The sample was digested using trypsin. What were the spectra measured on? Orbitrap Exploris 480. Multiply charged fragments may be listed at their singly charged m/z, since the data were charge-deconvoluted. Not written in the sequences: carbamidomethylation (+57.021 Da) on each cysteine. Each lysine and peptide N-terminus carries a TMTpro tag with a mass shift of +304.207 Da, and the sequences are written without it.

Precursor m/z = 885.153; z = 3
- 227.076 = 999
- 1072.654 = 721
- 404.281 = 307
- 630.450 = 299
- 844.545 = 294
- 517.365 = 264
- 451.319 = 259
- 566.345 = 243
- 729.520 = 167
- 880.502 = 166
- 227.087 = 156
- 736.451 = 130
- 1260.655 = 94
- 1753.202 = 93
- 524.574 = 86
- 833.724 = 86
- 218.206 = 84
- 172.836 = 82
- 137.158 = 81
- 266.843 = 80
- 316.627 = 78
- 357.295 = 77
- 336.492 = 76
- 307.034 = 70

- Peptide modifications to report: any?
  Yes, the peptide carries oxidation on M14.

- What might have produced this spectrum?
  * VLLVDLDPQGNASM[Oxidation]GSGIDK, probability 99%

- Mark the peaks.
  404.281: b1; 451.319: y1; 517.365: b2; 566.345: y2; 630.450: b3; 729.520: b4; 736.451: y4; 844.545: b5; 880.502: y6; 1072.654: b7

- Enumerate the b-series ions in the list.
  b1, b2, b3, b4, b5 and b7.